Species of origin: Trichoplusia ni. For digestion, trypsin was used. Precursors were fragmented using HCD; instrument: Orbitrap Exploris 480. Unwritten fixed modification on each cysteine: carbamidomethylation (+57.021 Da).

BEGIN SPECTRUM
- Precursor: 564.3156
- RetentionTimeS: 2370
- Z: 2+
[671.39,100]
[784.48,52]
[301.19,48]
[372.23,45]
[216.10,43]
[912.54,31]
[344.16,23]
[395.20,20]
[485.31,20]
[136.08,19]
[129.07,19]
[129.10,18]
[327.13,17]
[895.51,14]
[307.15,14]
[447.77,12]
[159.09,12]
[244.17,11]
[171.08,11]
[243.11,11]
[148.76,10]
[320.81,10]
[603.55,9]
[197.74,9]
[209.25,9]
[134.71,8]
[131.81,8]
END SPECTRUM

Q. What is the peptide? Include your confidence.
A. TNQIWIAGPK
Estimated probability: 0.99

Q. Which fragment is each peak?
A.
129.07	int AG
129.10	y1-H2O
159.09	imm W
216.10	b2
243.11	int NQ
244.17	y2
301.19	y3
327.13	b3-NH3
344.16	b3
372.23	y4
485.31	y5
671.39	y6
784.48	y7
895.51	y8-NH3
912.54	y8